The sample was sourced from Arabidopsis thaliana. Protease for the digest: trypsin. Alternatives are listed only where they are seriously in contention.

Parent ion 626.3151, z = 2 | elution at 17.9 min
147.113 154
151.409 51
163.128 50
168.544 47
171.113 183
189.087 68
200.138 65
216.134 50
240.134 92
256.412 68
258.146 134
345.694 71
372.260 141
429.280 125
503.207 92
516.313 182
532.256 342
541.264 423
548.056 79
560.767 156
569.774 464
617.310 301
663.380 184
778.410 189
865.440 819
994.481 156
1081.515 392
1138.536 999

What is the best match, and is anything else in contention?
1) LGSESDFSGPKK - very high

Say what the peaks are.
147.113  y1
171.113  b2
240.134  b3-H2O
258.146  b3
372.260  y3
429.280  y4
516.313  y5
532.256  y10-H2O++
541.264  y10++
560.767  y11-H2O++
569.774  y11++
617.310  precursor-H2O++
663.380  y6
778.410  y7
865.440  y8
994.481  y9
1081.515  y10
1138.536  y11